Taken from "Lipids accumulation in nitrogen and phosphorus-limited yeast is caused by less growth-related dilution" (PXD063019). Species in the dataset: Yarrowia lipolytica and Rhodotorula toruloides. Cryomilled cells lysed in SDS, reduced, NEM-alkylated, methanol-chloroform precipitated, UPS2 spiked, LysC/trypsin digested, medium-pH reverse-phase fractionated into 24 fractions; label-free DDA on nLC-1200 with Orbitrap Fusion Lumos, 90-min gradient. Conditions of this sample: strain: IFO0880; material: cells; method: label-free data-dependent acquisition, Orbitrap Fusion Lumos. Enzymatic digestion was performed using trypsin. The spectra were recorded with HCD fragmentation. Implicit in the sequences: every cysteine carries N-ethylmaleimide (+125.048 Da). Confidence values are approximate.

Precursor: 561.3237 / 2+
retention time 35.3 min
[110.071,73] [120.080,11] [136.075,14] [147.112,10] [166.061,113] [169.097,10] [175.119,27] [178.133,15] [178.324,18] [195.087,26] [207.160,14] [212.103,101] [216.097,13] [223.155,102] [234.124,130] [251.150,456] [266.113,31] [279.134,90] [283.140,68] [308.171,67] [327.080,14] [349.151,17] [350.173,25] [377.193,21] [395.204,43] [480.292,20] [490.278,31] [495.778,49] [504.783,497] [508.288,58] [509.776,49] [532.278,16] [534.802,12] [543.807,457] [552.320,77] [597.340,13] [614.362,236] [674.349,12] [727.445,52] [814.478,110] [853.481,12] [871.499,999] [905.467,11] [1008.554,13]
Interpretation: LHGSLPLQTR - 99%
Mods: none | Calculated monoisotopic mass: 1120.6353 Da | Error: -2.2 ppm | Explained intensity: 70% | Bond coverage: 6 of 9 | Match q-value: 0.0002 | Observed mass: 1120.633 Da | Order taken from the database: P6-T9
Ion assignments: 110.07 -> imm. H, 175.12 -> y1+, 195.09 -> internal HG, 223.16 -> a2+, 251.15 -> b2+, 308.17 -> b3+, 377.19 -> b4-H2O+, 395.20 -> b4+, 480.29 -> a5+, 490.28 -> b5-H2O+, 495.78 -> y9-H2O++, 504.78 -> y9++, 508.29 -> b5+, 552.32 -> prec-H2O++, 597.34 -> y5-NH3+, 614.36 -> y5+, 727.45 -> y6+, 814.48 -> y7+, 853.48 -> y8-H2O+, 871.50 -> y8+, 1008.55 -> y9+